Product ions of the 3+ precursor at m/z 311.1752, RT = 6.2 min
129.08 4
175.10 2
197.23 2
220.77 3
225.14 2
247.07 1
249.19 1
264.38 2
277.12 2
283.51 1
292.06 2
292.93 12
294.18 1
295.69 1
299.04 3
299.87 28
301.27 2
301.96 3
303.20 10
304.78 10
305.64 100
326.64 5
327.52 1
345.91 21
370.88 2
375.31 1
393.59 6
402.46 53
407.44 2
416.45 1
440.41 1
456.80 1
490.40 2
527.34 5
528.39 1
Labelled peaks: 303.20 [y_2 +QR] | 220.77 [y_3²⁺ +H] | 527.34 [y_4 +S] | 345.91 [y_5²⁺ +Y] | 402.46 [y_6²⁺ +L] | 528.39 [y_4 M+1]
Proposed peptide: KLYSHQR
Certainty: confident, 99%
Mods: none
Formula: C41H66N14O11
Monoisotopic mass: 930.5035 Da
Error: +0.2 ppm
Share of listed intensity explained: 32%
Cleavages seen: 5 of 6
Measured neutral mass: 930.504 Da
Stretches of unproven order: Q6-R7

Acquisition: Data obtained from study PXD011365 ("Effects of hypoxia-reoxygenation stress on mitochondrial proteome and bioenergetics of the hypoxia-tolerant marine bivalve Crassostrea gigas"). The origin of the sample is Magallana gigas. Sample conditions: material: gill mitochondria. The proteins had been digested by trypsin. Precursors were fragmented using CID. The fragment scans are low resolution (about ±0.5 m/z).